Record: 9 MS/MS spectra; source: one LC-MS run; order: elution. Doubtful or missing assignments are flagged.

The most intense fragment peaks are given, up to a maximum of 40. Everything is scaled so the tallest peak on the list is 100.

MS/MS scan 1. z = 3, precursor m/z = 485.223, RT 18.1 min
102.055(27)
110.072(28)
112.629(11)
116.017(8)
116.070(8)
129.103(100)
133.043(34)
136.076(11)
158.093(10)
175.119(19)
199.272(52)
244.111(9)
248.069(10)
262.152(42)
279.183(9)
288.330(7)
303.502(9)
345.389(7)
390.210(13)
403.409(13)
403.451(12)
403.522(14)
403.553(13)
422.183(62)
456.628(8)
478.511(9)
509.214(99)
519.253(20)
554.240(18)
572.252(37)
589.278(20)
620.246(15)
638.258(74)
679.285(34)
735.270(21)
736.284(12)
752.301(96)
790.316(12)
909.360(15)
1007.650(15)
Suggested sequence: KVC[Carbamidomethyl]SNLNESC[Carbamidomethyl]SR
Conf.: 0.99
Chemical formula: C55H96N20O22S2; Organism: Schistosoma mansoni; Neutral mass: 1452.647 Da
Matched peaks:
102.055 → imm. E
133.043 → imm. C(cam)
158.093 → y1-NH3
175.119 → y1
248.069 → int(C[Carbamidomethyl]S)
262.152 → y2
422.183 → y3
509.214 → y4
572.252 → b5-NH3
589.278 → b5
620.246 → y5-H2O
638.258 → y5
735.270 → y6-NH3
752.301 → y6

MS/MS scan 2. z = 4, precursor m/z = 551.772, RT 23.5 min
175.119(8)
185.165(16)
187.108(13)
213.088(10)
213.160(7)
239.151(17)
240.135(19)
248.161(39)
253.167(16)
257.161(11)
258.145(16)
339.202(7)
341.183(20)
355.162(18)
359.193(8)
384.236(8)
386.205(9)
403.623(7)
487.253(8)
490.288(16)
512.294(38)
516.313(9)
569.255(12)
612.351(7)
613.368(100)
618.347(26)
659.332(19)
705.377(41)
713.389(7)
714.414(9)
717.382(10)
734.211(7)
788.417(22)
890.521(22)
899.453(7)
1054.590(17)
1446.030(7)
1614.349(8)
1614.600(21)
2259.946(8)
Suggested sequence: QKDVDDGKHSQLM[Oxidation]SGALETK at M+1
Conf.: 0.85
Chemical formula: C90H151N27O35S; Organism: Schistosoma mansoni; Neutral mass: 2203.059 Da (M+1 peak)
Matched peaks:
239.151 → b2-H2O
240.135 → b2-NH3
248.161 → y2
257.161 → b2
355.162 → b3-NH3
359.193 → y3-H2O
490.288 → y4
569.255 → b5-NH3
618.347 → y6
659.332 → y12²⁺
705.377 → y7
788.417 → y8-CH4SO

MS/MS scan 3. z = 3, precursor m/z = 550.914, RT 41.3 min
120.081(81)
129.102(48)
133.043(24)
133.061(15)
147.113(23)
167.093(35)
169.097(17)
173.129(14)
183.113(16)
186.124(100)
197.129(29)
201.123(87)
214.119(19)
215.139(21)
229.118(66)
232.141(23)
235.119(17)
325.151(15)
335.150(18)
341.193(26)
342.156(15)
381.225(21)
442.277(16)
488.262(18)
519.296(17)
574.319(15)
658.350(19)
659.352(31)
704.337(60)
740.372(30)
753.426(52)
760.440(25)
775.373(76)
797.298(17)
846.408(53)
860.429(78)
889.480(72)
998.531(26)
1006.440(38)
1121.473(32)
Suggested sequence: VEIGMDC[Carbamidomethyl]AASEFH[Carbamidomethyl]K
Conf.: 0.75
Neutral mass: 1649.720 Da
Matched peaks:
120.081 → imm. F
129.102 → y1-H2O
133.043 → imm. C(cam)
147.113 → y1
201.123 → a2
229.118 → b2
341.193 → y2
488.262 → y3
704.337 → y5
775.373 → y6
846.408 → y7
1006.440 → y8
1121.473 → y9

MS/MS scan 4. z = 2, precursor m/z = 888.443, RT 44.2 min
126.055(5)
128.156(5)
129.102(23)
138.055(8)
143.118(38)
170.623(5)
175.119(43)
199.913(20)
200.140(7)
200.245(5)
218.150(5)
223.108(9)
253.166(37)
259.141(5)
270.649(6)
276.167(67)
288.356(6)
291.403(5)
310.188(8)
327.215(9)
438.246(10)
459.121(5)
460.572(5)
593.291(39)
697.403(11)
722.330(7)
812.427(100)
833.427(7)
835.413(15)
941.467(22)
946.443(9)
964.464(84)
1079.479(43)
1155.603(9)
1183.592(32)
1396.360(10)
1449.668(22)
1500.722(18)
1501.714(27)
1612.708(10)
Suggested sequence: [Carbamidomethyl]-IRQLEDELESTETR
Conf.: 0.75
Neutral mass: 1774.871 Da
Matched peaks:
143.118 → a1
175.119 → y1
259.141 → y2-NH3
276.167 → y2
310.188 → b2-NH3
327.215 → b2
438.246 → b3-NH3
593.291 → y5
697.403 → b5
722.330 → y6
812.427 → b6
835.413 → y7
941.467 → b7
946.443 → y8-H2O
964.464 → y8
1079.479 → y9
1155.603 → a9
1183.592 → b9
1449.668 → y12
1500.722 → b12
1501.714 → b12 iso1

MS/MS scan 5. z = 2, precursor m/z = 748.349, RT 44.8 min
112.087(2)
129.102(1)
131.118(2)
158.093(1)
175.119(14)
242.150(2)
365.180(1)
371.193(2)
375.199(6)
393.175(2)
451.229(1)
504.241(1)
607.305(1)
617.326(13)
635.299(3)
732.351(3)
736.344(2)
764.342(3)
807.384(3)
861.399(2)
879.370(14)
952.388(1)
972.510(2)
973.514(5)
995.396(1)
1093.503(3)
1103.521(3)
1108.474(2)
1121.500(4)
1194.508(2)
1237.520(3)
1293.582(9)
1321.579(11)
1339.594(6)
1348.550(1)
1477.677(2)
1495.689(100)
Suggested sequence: IQELEEDLEAER and a sodium ion in place of a proton (+21.982 Da), position not fixed by the fragments
Conf.: 0.90
Neutral mass: 1494.683 Da
Matched peaks:
112.087 → imm. R-NH3
158.093 → y1-NH3
175.119 → y1
242.150 → b2
365.180 → a3
375.199 → y3
393.175 → b3
504.241 → y4
607.305 → a5
617.326 → y5
635.299 → b5
732.351 → y6
736.344 → a6
764.342 → b6
861.399 → y7
879.370 → b7
1093.503 → a9
1103.521 → y9
1121.500 → b9
1237.520 → y10-NH3
1293.582 → a11
1321.579 → b11
1495.689 → prec

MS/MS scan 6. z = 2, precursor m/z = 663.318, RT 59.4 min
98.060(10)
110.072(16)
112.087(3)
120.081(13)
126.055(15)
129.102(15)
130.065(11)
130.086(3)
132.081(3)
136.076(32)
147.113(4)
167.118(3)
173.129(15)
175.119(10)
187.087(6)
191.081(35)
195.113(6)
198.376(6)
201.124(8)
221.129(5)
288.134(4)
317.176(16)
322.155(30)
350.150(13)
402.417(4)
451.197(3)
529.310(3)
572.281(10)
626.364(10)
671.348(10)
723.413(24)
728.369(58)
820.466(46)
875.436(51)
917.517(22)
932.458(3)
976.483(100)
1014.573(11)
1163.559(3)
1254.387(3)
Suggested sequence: YWTFGVN[Ammonia-loss]GVSGR
Conf.: 0.65
Neutral mass: 1324.621 Da
Matched peaks:
112.087 → imm. R-NH3
120.081 → imm. F
136.076 → imm. Y
175.119 → y1
288.134 → int(WT)
322.155 → a2
350.150 → b2
451.197 → b3
572.281 → y6
671.348 → y7
728.369 → y8
875.436 → y9
976.483 → y10

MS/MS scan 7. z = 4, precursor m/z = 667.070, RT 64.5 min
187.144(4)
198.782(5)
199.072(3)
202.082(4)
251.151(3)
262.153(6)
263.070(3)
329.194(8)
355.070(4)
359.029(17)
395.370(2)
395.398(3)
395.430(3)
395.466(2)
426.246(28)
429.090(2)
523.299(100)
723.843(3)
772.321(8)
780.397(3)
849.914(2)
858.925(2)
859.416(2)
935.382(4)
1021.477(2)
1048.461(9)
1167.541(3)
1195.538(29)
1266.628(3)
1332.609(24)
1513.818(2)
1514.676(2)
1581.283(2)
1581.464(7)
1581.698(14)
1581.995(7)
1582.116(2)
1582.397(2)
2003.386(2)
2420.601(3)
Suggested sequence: AREGNEDYIFHLLTGYM[Oxidation]DPPPGR at M+1
Conf.: 0.90
Chemical formula: C118H174N32O37S; Organism: Schistosoma mansoni; Neutral mass: 2664.251 Da (M+1 peak)
Matched peaks:
251.151 → int(HL)
262.153 → y5²⁺
263.070 → int(M[Oxidation]D)
329.194 → y3
426.246 → y4
523.299 → y5
772.321 → b7
849.914 → b15-H2O²⁺
858.925 → b15²⁺
935.382 → b8
1048.461 → b9
1167.541 → a10
1195.538 → b10
1332.609 → b11

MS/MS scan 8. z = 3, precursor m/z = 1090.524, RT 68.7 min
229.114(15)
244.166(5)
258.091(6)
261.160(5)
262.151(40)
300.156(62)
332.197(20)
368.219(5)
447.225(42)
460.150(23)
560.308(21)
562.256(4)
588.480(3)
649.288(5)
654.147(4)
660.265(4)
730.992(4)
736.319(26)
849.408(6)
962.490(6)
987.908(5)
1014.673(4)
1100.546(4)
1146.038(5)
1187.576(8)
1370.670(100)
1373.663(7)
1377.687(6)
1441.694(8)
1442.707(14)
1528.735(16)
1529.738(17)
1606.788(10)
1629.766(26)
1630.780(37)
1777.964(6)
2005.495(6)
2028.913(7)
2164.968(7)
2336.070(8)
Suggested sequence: DIAFLLGSYPC[Carbamidomethyl]SDTVTSAPSSHLLSSGAGDSR at M+1
Conf.: 0.90
Chemical formula: C139H218N38O51S; Organism: Schistosoma mansoni; Neutral mass: 3268.550 Da (M+1 peak)
Matched peaks:
229.114 → b2
258.091 → int(PC[Carbamidomethyl])
261.160 → int(FL)
262.151 → y2
300.156 → b3
332.197 → int(IAF)
447.225 → b4
460.150 → int(PC[Carbamidomethyl]SD)
560.308 → b5
562.256 → y6
649.288 → y7
660.265 → int(PC[Carbamidomethyl]SDTV)
736.319 → y8
849.408 → y9
962.490 → y10
1370.670 → y14
1373.663 → b27-H2O²⁺
1441.694 → y15
1442.707 → y15 iso1
1528.735 → y16
1529.738 → y16 iso1
1629.766 → y17
1630.780 → y17 iso1

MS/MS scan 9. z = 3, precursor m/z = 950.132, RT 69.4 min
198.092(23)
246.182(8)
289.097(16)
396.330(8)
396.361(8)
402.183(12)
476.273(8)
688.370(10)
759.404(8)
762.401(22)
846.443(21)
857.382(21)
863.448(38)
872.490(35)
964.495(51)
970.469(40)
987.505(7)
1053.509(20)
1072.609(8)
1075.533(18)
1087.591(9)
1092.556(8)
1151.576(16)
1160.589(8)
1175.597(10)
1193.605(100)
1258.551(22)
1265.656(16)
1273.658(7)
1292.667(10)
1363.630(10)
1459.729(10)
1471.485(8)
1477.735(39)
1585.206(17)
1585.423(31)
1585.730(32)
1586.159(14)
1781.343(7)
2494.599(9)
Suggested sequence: KYS[Phospho]VLDAIC[Carbamidomethyl]QIGQVTQTTGTQTEVK
Conf.: 0.98
Chemical formula: C118H199N32O45PS; Organism: Schistosoma mansoni; Neutral mass: 2847.374 Da
Matched peaks:
246.182 → y2
289.097 → int(C[Carbamidomethyl]Q)
402.183 → int(IC[Carbamidomethyl]Q)
476.273 → y4
688.370 → b6-H3PO4
759.404 → b7-H3PO4
762.401 → y7
857.382 → b7
863.448 → y8
872.490 → b8-H3PO4
964.495 → y9
970.469 → b8
987.505 → y18-H2O²⁺
1075.533 → y10-NH3
1092.556 → y10
1160.589 → b10-H3PO4
1175.597 → y11-H2O
1193.605 → y11
1258.551 → b10
1273.658 → b11-H3PO4
1292.667 → y12
1459.729 → y14-H2O

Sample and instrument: Sample source (organism): Schistosoma mansoni. Conditions of this sample: material: esophageal fragment; time: adult, 45 days after mouse infection. enzyme=trypsin.